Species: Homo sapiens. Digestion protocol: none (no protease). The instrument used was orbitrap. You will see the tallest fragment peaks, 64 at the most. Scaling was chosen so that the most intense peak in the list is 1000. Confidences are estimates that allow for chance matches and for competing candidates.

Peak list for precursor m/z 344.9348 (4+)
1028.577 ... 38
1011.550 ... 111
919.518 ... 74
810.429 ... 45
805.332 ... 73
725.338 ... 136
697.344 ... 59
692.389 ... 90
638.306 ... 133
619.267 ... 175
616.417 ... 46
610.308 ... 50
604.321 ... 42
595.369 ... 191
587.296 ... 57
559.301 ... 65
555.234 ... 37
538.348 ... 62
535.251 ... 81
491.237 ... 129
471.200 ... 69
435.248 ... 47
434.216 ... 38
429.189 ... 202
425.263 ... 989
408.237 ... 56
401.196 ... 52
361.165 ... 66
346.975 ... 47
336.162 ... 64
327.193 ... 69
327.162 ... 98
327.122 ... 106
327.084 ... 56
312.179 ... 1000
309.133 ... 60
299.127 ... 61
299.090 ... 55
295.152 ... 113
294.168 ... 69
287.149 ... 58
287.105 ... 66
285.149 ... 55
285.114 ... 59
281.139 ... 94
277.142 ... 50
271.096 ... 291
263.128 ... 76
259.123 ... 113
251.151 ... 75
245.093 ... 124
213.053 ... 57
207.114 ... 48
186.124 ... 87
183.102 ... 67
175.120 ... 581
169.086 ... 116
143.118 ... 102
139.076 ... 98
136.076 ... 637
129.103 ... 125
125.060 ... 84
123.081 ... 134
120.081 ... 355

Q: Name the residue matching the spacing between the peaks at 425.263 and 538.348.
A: That is a gap of 113.085, so it matches leucine or isoleucine (L/I) (residue mass 113.084).

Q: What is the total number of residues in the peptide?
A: Residues: 11.

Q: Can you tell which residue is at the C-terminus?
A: R = arginine.

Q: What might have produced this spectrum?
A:
#1 NSFRYNGLIHR [almost certain]

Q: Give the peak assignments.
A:
* 175.120 = y1 +R
* 312.179 = y2 +H
* 425.263 = y3 +I
* 538.348 = y4 +L
* 595.369 = y5 +G
* 1028.577 = y8 +RYN
* 294.168 = y2-H2O
* 295.152 = y2-NH3
* 408.237 = y3-NH3
* 692.389 = y6-NH3
* 1011.550 = y8-NH3
* 251.151 = int. IH
* 434.216 = int. RYN
* 491.237 = int. RYNG
* 120.081 = imm. F
* 136.076 = imm. Y

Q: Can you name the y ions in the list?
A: y1, y2, y3, y4, y5 and y8.

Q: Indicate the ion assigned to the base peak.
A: mz=312.179; ion=y2; description=the last 2 residues (HR), charge 1+

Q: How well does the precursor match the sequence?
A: Calculated m/z: 344.9350; error: -0.6 ppm.

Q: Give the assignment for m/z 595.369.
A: mz=595.369; ion=y5; description=the last 5 residues (GLIHR), charge 1+